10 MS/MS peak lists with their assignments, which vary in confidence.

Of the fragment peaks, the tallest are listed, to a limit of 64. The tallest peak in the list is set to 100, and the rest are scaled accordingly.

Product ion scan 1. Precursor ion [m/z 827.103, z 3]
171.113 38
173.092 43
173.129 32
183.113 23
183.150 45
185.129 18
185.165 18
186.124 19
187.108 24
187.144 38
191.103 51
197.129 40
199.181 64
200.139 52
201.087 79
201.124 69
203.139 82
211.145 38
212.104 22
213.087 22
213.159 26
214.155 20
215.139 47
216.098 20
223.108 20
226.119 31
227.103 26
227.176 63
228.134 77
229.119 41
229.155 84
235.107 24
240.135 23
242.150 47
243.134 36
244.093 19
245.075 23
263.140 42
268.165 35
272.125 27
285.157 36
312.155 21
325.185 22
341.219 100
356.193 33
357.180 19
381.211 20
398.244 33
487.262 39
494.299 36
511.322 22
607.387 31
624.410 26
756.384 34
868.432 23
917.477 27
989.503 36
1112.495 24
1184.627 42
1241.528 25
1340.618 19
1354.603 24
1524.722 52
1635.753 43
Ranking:
* LLNLGLITESQAHTLEDEVAEAL, probability 0.90
Fragment assignments: {"y2+": 203.139, "b2+": 227.176, "b3+": 341.219, "b5+": 511.322, "b6+": 624.410, "b18++": 989.503, "y2-H2O+": 185.129, "b5-NH3+": 494.299, "b6-NH3+": 607.387, "a2+": 199.181}

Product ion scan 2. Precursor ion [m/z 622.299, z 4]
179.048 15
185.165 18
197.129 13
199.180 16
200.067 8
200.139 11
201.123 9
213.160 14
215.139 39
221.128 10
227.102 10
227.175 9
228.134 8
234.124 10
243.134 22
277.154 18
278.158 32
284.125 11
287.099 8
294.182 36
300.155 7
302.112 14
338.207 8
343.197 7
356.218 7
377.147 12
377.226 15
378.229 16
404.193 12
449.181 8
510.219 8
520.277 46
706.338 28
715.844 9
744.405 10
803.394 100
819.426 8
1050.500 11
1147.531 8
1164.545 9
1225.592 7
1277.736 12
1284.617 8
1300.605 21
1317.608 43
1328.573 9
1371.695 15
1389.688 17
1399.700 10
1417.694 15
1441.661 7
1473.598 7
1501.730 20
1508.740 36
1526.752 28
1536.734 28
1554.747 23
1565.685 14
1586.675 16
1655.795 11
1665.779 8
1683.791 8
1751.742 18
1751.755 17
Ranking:
* ELLVIELSDNPGVHEPGEPEFK plus a calcium ion in place of two protons (+37.947 Da), site not determined, probability 0.90
Fragment assignments: {"y2+": 294.182, "y4+": 520.277, "y6+": 706.338, "y7+": 803.394, "y11+": 1225.592, "b2+": 243.134, "b3+": 356.218, "b9+": 1050.500, "b10+": 1164.545, "b13+": 1417.694, "b14+": 1554.747, "b15+": 1683.791, "y2-NH3+": 277.154, "b3-H2O+": 338.207, "b12-H2O+": 1300.605, "b14-H2O+": 1536.734, "b15-H2O+": 1665.779, "a2+": 215.139, "a13+": 1389.688, "a14+": 1526.752, "a15+": 1655.795, "internal-LV-CO": 185.165, "internal-LL-CO": 199.180, "internal-LS": 201.123, "internal-LV": 213.160, "internal-EP": 227.102, "internal-LL": 227.175, "internal-EPG": 284.125, "internal-PGEPE": 510.219}

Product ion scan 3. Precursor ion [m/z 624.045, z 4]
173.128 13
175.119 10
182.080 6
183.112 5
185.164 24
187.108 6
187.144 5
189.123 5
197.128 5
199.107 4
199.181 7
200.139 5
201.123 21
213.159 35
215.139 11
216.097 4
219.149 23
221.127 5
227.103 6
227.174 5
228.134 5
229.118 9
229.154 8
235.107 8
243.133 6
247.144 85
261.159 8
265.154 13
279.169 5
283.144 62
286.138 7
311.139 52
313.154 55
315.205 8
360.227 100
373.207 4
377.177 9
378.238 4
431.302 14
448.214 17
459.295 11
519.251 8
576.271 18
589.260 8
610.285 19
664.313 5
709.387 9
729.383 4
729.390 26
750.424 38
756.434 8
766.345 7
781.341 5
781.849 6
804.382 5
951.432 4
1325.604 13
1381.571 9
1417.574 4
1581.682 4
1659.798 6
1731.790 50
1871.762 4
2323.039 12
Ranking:
* VASTENGIIFGNIVYDVSGAASDR with a calcium ion in place of two protons (+37.947 Da) (unlocalised), probability 0.40
Fragment assignments: {"y1+": 175.119, "y3+": 377.177, "y4+": 448.214, "y5+": 519.251, "y6+": 576.271, "y22+": 2323.039, "b16+": 1731.790, "y4-NH3++": 216.097}

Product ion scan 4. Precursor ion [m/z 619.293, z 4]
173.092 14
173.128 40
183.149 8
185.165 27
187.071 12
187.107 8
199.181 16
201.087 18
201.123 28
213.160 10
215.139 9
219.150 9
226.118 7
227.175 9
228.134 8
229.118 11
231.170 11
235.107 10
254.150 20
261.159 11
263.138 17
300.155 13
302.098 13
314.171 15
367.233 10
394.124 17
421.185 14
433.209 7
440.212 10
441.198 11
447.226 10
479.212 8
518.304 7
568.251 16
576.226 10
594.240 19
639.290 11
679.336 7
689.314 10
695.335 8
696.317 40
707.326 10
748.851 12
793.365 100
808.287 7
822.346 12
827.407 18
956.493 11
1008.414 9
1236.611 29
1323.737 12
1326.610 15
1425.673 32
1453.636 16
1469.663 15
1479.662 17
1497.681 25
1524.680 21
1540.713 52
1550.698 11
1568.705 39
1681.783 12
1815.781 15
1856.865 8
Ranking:
* VLDALFPC[Carbamidomethyl]VQGGTTAIPGAFGC[Carbamidomethyl]GK plus a calcium ion in place of two protons (+37.947 Da), site not determined, probability 0.40
Fragment assignments: {"y4+": 421.185, "y5+": 568.251, "y6+": 639.290, "y7+": 696.317, "y8+": 793.365, "y13+": 1236.611, "b2+": 213.160, "b14+": 1497.681, "b15+": 1568.705, "b16+": 1681.783, "y2-NH3+": 187.107, "b14-H2O+": 1479.662, "b15-H2O+": 1550.698, "a2+": 185.165, "a15+": 1540.713, "internal-PGA": 226.118}

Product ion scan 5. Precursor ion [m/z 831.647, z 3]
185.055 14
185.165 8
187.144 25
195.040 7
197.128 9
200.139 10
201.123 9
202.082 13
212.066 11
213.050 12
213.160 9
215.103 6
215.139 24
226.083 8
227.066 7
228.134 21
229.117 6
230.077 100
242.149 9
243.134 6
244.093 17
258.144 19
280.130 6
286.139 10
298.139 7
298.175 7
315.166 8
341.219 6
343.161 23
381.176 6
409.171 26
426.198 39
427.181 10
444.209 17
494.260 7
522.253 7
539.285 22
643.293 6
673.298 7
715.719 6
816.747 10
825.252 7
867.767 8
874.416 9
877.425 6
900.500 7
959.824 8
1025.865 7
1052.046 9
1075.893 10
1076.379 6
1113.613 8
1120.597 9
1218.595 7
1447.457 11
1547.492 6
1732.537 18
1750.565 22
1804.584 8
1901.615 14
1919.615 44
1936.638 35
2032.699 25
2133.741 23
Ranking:
* DNLTLWTSDSAGEEC[Carbamidomethyl]DAAEGAEN with a calcium ion in place of two protons (+37.947 Da); the site is not settled, probability 0.40
Fragment assignments: {"y14+": 1447.457, "y17+": 1750.565, "y18+": 1936.638, "b2+": 230.077, "b3+": 343.161, "b4+": 444.209, "y2-H2O+": 244.093, "y18-NH3+": 1919.615, "y19-NH3+": 2032.699, "y20-NH3+": 2133.741, "b2-H2O+": 212.066, "b2-NH3+": 213.050, "b4-H2O+": 426.198, "b4-NH3+": 427.181, "b5-H2O+": 539.285, "a2+": 202.082, "a3+": 315.166, "internal-LT-CO": 187.144, "internal-LT-H2O": 197.128, "internal-NL-CO": 200.139, "internal-LT": 215.139, "internal-NL": 228.134}

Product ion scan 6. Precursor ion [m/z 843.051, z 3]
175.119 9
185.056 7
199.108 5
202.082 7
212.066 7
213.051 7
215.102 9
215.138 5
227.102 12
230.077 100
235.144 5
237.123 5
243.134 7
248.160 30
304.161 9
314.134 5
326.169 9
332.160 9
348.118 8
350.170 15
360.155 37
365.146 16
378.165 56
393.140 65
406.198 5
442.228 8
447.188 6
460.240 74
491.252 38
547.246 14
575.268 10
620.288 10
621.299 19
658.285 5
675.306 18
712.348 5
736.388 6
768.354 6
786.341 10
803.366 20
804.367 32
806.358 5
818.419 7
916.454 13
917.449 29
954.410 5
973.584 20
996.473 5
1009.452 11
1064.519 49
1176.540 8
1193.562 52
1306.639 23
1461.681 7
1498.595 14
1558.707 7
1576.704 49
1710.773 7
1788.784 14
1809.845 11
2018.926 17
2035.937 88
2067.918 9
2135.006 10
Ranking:
* DNYVPEVSALDQEIIEVDPDTK, carrying a calcium ion in place of two protons (+37.947 Da) at an undetermined site, probability 0.90
Fragment assignments: {"y2+": 248.160, "y4+": 460.240, "y5+": 575.268, "y8+": 916.454, "y15+": 1710.773, "y16+": 1809.845, "y18+": 2035.937, "y19+": 2135.006, "b2+": 230.077, "b3+": 393.140, "b13+": 1498.595, "b18+": 2067.918, "y4-H2O+": 442.228, "y18-NH3+": 2018.926, "b2-H2O+": 212.066, "b2-NH3+": 213.051, "a2+": 202.082, "a3+": 365.146, "internal-PE-CO": 199.108, "internal-VD": 215.102, "internal-IE-CO": 215.138, "internal-PE": 227.102, "internal-IE": 243.134, "internal-PDT": 314.134, "internal-VPE": 326.169}

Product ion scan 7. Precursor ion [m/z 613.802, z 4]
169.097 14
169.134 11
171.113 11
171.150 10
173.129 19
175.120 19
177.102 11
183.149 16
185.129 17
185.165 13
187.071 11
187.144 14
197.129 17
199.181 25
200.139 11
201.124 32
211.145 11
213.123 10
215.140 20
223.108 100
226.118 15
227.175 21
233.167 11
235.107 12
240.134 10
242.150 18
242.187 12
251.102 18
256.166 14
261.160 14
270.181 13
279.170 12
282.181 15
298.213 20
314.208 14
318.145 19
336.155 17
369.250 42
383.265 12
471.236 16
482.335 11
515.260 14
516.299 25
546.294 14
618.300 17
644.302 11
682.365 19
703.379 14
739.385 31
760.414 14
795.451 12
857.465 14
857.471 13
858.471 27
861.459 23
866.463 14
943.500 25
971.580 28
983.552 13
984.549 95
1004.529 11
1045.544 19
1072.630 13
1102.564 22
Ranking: no reliable match

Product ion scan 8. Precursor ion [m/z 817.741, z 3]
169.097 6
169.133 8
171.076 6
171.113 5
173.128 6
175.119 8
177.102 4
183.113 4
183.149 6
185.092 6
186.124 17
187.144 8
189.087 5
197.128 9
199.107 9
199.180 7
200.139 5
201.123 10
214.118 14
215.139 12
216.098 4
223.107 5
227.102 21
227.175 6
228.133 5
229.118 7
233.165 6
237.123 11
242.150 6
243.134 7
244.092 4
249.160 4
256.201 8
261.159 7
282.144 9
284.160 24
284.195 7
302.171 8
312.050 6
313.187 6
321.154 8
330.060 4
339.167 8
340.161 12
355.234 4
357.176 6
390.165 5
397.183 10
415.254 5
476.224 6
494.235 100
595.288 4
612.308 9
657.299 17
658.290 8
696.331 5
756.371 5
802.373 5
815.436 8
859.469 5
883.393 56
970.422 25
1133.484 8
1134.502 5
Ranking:
* STLINSLFLTDLYSPEYPGPSH, probability 0.90
Fragment assignments: {"y3+": 340.161, "y4+": 397.183, "y5+": 494.235, "y6+": 657.299, "y8+": 883.393, "y9+": 970.422, "y10+": 1133.484, "b2+": 189.087, "b3+": 302.171, "b4+": 415.254, "y5-H2O+": 476.224, "b2-H2O+": 171.076, "b3-H2O+": 284.160, "internal-SL-CO": 173.128, "internal-SL-H2O": 183.113, "internal-SP": 185.092, "internal-TL-CO": 187.144, "internal-TL-H2O": 197.128, "internal-PE-CO": 199.107, "internal-LI-CO": 199.180, "internal-IN-CO": 200.139, "internal-SL": 201.123, "internal-TL": 215.139, "internal-PE": 227.102, "internal-LI": 227.175, "internal-IN": 228.133, "internal-DL": 229.118, "internal-LF-CO": 233.165, "internal-LF": 261.159, "internal-PGPS": 339.167, "internal-PEY": 390.165}

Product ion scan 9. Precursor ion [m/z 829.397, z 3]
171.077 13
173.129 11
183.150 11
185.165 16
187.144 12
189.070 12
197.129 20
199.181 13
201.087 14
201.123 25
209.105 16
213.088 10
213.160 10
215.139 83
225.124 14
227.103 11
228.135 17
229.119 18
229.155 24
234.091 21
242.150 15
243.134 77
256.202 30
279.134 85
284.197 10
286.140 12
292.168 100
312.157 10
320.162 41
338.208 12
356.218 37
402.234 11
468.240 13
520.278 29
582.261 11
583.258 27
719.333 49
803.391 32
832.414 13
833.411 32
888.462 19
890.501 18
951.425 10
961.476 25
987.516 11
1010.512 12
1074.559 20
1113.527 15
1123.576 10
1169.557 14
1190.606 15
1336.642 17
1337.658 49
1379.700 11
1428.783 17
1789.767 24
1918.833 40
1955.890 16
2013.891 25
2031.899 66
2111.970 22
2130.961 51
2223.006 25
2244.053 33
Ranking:
* ELLVIELSDNPGVHEPGEPEFK, carrying a calcium ion in place of two protons (+37.947 Da) at an undetermined site, probability 0.40
Fragment assignments: {"y4+": 520.278, "y7+": 803.391, "y16+": 1789.767, "y18+": 2031.899, "y19+": 2130.961, "y20+": 2244.053, "b2+": 243.134, "b3+": 356.218, "y18-H2O+": 2013.891, "y20-H2O++": 1113.527, "b2-H2O+": 225.124, "b3-H2O+": 338.208, "a2+": 215.139}

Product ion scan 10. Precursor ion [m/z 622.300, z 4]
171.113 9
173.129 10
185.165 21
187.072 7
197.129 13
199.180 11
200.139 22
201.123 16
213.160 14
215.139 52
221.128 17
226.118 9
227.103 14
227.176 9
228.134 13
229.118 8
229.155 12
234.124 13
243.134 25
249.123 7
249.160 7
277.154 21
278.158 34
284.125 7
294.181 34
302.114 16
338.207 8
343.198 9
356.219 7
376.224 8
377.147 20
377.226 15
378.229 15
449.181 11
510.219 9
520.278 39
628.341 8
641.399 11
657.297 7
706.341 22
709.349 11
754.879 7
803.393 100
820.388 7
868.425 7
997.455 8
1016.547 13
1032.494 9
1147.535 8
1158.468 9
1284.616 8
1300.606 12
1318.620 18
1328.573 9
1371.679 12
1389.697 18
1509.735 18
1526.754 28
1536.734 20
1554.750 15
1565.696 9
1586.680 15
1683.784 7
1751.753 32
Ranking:
* ELLVIELSDNPGVHEPGEPEFK with a calcium ion in place of two protons (+37.947 Da) (unlocalised), probability 0.40
Fragment assignments: {"y2+": 294.181, "y4+": 520.278, "y6+": 706.341, "y7+": 803.393, "b2+": 243.134, "b3+": 356.219, "b12+": 1318.620, "b14+": 1554.750, "b15+": 1683.784, "y2-NH3+": 277.154, "b3-H2O+": 338.207, "b12-H2O+": 1300.606, "b14-H2O+": 1536.734, "a2+": 215.139, "a14+": 1526.754, "internal-EPG": 284.125, "internal-PGEPE": 510.219}

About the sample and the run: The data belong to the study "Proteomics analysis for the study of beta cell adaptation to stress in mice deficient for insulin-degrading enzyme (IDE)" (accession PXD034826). Sample: Mus musculus. Proteolytic enzyme: trypsin. Acquisition was done on timsTOF. Multiply charged fragments may be listed at their singly charged m/z, since the data were charge-deconvoluted.